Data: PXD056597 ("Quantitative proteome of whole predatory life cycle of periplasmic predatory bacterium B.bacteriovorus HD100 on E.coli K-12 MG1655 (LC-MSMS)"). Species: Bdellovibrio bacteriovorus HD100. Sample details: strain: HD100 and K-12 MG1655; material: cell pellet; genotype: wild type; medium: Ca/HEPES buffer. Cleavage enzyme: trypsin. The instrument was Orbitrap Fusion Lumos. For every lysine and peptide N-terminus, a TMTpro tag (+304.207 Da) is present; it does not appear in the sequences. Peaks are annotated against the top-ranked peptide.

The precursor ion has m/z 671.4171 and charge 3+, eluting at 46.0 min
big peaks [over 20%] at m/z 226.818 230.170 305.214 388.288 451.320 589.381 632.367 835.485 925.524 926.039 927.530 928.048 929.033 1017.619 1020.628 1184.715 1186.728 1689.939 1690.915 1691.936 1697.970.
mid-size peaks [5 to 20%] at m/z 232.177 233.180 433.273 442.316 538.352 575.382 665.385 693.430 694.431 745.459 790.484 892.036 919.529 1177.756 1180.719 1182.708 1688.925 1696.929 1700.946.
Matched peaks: y5 = 835.485, b6++ = 589.381, y1 = 451.320, cleaved tag = 305.214, b4 = 632.367, b1 = 433.273, b5 = 745.459, y10++ = 790.484, b6 = 1177.756
Matches:
1. QAGALKPGTEK (confident)
Mods: only the fixed ones
Chemical formula: C71[13C]21H157N17[15N]6O25
Calculated monoisotopic mass: 2011.2248 Da
Matched intensity: 26%
Backbone bonds with an ion: 5 of 10
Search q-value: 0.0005
Source protein: DUF4337 domain-containing protein (Bd2881, Q6MJA0)
Position in protein: 59-69
Organism: Bdellovibrio bacteriovorus
Precursor neutral mass: 2011.229 Da